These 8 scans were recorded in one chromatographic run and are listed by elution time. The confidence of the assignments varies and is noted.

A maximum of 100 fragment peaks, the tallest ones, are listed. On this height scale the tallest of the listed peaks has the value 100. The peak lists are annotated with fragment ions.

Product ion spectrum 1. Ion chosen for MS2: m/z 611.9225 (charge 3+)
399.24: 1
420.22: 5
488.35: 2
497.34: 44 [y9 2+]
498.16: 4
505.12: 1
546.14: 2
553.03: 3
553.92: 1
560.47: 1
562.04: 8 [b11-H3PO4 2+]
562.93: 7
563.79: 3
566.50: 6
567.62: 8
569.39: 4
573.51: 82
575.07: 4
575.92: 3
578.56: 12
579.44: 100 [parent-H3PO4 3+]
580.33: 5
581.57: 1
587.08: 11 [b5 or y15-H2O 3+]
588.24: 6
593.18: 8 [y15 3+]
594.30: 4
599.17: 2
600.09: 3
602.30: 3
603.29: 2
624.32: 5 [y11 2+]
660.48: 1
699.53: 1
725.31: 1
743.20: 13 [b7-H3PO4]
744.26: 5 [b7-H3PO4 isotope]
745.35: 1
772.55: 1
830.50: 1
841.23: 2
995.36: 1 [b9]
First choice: GREEDSS(ph)PGPQSQSHR, moderate, 70% / GREEDS(ph)SPGPQSQSHR, very low, 20%

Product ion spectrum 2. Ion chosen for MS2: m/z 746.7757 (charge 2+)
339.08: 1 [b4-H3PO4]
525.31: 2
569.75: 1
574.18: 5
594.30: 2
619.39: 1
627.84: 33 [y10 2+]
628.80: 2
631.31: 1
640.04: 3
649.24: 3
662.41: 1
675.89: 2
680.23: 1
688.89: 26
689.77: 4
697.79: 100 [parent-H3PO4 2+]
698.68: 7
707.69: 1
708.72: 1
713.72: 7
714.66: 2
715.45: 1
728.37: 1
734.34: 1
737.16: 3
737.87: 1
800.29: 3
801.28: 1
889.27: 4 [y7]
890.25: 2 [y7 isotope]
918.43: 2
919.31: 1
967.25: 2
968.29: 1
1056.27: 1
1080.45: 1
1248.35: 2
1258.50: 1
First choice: S(ph)APTS(ph)PC(cam)DQELK, high, 85% / SAPT(ph)S(ph)PC(cam)DQELK, very low, 5%
Matched intensity: 59%; Protein match: Protein kinase C epsilon type (Prkce, P16054); Position in protein: 346-357; Protein's organism: Mus musculus; Order taken from the database: S1-A2, P3-S5, P6-K12

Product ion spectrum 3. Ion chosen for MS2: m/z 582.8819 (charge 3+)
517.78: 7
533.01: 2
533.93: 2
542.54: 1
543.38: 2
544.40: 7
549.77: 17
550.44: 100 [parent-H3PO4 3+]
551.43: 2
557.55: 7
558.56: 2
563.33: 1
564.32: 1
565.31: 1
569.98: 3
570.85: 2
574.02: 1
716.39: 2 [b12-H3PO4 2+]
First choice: FSHS(ph)YLS(ph)DSDTEAK, very low, 10% / FSHS(ph)YLSDS(ph)DTEAK, very low, 10% / FSHSYLS(ph)DS(ph)DTEAK, very low, 5% / FS(ph)HSYLS(ph)DSDTEAK, very low, 5%

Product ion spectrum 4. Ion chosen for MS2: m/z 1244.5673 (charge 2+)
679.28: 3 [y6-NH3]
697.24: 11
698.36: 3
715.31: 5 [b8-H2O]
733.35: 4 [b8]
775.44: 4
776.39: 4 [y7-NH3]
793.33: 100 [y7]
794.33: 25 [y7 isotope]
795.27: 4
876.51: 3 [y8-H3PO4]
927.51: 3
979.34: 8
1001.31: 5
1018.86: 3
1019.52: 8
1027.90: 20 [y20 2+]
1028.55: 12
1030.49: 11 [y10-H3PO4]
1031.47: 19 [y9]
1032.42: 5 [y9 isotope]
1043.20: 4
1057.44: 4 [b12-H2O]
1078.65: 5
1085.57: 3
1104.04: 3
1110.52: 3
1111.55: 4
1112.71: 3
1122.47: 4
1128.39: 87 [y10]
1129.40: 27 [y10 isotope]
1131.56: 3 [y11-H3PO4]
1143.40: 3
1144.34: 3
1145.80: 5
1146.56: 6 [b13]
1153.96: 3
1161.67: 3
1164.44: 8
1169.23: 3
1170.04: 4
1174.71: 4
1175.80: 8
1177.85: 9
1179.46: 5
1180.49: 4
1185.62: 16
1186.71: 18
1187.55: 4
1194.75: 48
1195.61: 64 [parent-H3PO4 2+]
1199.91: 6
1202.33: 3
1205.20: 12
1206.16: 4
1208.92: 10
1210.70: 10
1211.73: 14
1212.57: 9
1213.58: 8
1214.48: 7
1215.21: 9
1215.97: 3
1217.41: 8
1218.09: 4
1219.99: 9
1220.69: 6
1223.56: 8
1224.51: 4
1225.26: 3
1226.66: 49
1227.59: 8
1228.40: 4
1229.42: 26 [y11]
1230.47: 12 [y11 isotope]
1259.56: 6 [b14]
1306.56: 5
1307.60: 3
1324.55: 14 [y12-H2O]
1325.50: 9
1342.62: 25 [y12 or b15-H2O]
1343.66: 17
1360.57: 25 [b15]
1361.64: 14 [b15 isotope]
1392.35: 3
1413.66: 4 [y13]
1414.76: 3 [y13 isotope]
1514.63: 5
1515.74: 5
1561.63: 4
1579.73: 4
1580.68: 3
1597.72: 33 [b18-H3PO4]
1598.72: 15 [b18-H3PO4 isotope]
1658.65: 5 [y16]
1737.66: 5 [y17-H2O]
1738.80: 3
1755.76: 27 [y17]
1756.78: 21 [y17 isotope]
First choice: SGTSTPTTPGSTAITPGT(ph)PPSYSSR, high, 90% / SGTSTPTTPGSTAITPGTPPS(ph)YSSR, very low, 5%
Matched intensity: 56%; Protein match: Microtubule-associated protein 2 (Map2, P20357); Position in protein: 1592-1616; Protein's organism: Mus musculus; Order taken from the database: S1-T5, P6-T8, G10-T12, G17-T18, P19-R25

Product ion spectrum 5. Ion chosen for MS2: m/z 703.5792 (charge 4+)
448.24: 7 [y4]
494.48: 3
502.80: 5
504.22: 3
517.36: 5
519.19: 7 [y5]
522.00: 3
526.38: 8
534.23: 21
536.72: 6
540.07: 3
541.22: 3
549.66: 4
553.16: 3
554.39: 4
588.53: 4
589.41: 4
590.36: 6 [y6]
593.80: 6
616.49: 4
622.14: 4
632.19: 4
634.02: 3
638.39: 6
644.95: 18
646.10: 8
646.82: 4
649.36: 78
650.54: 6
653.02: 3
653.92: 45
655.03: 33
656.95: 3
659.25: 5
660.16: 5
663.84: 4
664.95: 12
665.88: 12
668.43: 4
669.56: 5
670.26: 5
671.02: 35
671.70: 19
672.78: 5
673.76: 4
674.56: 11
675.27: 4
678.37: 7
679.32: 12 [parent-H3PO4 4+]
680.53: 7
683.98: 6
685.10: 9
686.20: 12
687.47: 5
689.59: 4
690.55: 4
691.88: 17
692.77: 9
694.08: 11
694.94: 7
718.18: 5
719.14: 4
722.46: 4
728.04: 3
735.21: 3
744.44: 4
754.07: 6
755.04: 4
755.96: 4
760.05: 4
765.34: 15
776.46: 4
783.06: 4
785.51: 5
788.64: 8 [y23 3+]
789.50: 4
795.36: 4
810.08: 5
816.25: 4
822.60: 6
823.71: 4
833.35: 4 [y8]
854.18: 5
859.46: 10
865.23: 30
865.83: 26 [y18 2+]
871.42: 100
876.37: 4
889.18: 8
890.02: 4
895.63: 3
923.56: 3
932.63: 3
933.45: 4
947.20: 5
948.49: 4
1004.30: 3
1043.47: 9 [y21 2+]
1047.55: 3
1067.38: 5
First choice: T(ph)VPAT(ph)PPRTGSPLTVATGNDQAATEAK, very low, 20% / TVPAT(ph)PPRTGS(ph)PLTVATGNDQAATEAK, very low, 20% / T(ph)VPATPPRTGS(ph)PLTVATGNDQAATEAK, very low, 20% / TVPATPPRTGS(ph)PLT(ph)VATGNDQAATEAK, very low, 10%

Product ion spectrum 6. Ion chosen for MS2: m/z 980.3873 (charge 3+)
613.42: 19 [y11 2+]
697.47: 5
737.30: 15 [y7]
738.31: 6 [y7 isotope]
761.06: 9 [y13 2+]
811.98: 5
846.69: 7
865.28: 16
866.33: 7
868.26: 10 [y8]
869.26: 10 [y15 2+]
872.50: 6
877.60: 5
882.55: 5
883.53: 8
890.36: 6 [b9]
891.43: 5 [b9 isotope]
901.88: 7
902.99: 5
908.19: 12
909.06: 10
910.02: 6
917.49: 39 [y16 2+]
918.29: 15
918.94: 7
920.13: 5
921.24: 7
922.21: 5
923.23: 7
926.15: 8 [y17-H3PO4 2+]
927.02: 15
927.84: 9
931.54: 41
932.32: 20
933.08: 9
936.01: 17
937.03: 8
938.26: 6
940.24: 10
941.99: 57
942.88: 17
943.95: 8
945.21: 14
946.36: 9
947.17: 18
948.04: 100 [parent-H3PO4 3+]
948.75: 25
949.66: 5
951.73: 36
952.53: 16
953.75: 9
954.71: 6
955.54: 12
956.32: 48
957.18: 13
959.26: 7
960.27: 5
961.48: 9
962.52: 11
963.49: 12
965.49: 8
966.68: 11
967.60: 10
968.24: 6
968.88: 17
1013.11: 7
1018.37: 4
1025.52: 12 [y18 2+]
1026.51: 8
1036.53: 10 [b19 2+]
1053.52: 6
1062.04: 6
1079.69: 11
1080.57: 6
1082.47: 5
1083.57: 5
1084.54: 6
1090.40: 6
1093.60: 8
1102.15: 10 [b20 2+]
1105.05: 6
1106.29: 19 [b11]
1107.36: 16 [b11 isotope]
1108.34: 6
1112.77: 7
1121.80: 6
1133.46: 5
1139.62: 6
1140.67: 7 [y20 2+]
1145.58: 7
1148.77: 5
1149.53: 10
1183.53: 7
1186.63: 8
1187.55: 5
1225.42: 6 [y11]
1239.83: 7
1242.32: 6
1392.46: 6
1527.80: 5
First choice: GGSLGC(cam)QTETDPDTQS(ph)PPYMGATS(ph)PPK, moderate, 75% / GGSLGC(cam)QTETDPDTQS(ph)PPYMGAT(ph)SPPK, very low, 10% / GGSLGC(cam)QTETDPDT(ph)QSPPYMGATS(ph)PPK, very low, 5%
Protein match: Protein piccolo (Pclo, Q9QYX7); Position in protein: 3491-3517; Protein's organism: Mus musculus

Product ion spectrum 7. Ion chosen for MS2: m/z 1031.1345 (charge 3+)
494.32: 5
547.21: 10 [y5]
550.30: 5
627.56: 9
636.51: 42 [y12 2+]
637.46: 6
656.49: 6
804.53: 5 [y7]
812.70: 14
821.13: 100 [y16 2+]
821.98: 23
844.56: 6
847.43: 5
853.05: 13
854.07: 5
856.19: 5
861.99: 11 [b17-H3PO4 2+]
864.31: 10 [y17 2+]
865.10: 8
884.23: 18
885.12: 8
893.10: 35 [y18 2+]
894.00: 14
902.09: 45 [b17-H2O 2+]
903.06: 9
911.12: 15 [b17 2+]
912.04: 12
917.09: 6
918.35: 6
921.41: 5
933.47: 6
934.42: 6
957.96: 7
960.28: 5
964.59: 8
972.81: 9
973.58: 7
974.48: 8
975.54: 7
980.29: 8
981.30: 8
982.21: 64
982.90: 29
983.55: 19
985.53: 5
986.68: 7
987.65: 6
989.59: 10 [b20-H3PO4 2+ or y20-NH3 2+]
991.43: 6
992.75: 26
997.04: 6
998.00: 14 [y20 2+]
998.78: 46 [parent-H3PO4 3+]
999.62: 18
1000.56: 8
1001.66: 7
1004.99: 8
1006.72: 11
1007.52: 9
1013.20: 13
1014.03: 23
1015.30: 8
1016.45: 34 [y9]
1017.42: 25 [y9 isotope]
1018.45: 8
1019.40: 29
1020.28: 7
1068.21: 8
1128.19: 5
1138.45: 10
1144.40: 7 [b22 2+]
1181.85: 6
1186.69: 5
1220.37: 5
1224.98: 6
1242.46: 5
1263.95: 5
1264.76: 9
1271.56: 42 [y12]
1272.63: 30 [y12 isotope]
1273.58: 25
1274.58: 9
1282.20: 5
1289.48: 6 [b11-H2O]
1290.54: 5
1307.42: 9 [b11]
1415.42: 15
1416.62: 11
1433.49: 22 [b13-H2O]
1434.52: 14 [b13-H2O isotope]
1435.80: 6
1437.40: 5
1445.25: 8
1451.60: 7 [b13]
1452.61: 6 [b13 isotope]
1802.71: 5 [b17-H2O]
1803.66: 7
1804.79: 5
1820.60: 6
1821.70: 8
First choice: EESLAREDS(ph)PLGSPGSQPGTPDEQPVFGK, low, 55% / EES(ph)LAREDSPLGSPGSQPGTPDEQPVFGK, very low, 30%
Protein match: Ermin (Ermn, Q5EBJ4); Position in protein: 215-243; Protein's organism: Mus musculus

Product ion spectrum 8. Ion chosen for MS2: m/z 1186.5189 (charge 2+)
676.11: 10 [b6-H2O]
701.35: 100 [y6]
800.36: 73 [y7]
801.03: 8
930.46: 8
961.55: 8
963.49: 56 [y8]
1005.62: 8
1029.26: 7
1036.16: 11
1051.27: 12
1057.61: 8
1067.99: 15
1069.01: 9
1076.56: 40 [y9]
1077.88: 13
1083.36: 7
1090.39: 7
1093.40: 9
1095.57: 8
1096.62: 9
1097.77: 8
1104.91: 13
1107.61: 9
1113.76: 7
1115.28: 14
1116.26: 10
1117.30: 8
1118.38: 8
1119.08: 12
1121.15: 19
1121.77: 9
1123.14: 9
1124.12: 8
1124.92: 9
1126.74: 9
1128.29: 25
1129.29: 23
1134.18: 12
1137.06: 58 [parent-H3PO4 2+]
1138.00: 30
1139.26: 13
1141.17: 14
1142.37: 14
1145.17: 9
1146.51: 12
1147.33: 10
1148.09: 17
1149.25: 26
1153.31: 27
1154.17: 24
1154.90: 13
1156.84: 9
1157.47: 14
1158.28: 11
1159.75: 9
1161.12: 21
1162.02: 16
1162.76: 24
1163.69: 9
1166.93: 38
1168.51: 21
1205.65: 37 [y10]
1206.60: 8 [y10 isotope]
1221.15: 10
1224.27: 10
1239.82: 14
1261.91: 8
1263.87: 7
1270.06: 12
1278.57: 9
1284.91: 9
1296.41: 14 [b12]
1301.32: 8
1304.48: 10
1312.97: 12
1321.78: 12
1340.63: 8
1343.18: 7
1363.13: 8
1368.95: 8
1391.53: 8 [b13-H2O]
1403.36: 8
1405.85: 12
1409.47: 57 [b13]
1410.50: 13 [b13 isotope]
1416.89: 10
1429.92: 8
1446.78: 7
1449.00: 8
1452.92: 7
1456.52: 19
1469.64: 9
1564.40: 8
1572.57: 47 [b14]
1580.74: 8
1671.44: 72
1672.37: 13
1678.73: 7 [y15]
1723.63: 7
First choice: (pyro)-QNS(ph)ATESADSIEIYVPEAQTR, low, 60% / (pyro)-QNSAT(ph)ESADSIEIYVPEAQTR, very low, 20% / (pyro)-QNSATES(ph)ADSIEIYVPEAQTR, very low, 5%
Protein match: Disks large-associated protein 4 (Dlgap4, B1AZP2); Position in protein: 971-991; Protein's organism: Mus musculus

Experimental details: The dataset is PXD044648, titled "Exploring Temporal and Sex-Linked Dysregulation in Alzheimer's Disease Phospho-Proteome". The sample was taken from Mus musculus. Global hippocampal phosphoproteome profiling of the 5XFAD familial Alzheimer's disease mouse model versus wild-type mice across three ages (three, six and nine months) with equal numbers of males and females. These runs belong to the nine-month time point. The sample: material: hippocampus; time: 9 months of age; extract: TiO2-enriched phosphopeptides. Protein digestion was performed with trypsin. Peptides were fragmented with CID and the spectra were recorded on LTQ Orbitrap Elite. MS2 resolution: low (0.5 m/z tolerance).